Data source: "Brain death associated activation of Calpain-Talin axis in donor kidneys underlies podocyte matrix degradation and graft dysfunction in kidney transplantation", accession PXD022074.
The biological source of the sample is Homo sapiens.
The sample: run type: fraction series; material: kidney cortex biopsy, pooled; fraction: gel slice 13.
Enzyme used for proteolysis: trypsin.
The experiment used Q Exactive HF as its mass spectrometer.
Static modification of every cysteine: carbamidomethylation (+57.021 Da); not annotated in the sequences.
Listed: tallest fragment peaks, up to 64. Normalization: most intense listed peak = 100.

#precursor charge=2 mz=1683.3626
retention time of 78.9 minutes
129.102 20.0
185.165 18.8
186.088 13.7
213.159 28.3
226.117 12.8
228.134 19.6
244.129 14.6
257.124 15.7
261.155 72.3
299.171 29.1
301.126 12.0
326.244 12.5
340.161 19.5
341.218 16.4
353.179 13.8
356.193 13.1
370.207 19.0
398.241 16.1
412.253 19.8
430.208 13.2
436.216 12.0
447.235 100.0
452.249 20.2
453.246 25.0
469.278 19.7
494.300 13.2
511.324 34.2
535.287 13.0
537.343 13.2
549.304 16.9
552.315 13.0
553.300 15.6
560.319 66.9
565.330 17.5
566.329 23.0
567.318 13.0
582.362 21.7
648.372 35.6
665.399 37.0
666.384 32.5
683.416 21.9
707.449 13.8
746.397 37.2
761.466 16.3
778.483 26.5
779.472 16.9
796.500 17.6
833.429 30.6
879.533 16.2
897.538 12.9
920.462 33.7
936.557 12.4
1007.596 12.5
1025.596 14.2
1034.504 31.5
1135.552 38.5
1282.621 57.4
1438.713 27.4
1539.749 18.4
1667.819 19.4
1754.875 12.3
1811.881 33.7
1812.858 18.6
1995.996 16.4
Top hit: VILNAATLTGAMDVALGSGATGVFTNSSWLWNK
Assignment confidence: 0.99
Mods: none; Theoretical neutral mass: 3364.7126 Da; Error: -0.6 ppm; Share of listed intensity explained: 75%; Cleavages seen: 22 of 32; Protein: Cytosol aminopeptidase (LAP3, P28838); Position in protein: 385-417; Protein's organism: Homo sapiens; Order not fixed by the main ion series: V1-I2, N4-A5, G10-A11, M12-V14, A15-L16, G17-S18, G19-A20, G22-V23, N32-K33
Identified fragments: y1-H2O 129.102; a2 185.165; int(NA) 186.088; b2 213.159; int(LN) 228.134; y2-NH3 244.129; int(NAA) 257.124; y2 261.155; int(LNA) 299.171; b3 326.244; int(ILN) 341.218; int(LNAA) 370.207; int(ILNA) 412.253; y3-NH3 430.208; y3 447.235; b5-NH3 494.300; b5 511.324; y4 560.319; b6-NH3 565.330; b6 582.362; b7-H2O 665.399; b7-NH3 666.384; b7 683.416; y5 746.397; b8-H2O 778.483; b8-NH3 779.472; b8 796.500; y6 833.429; b9-H2O 879.533; b9 897.538; y7 920.462; b10-H2O 936.557; b11-H2O 1007.596; b11 1025.596; y8 1034.504; y9 1135.552; y10 1282.621; y12 1438.713; y13 1539.749; y15 1667.819; y17 1811.881; y19 1995.996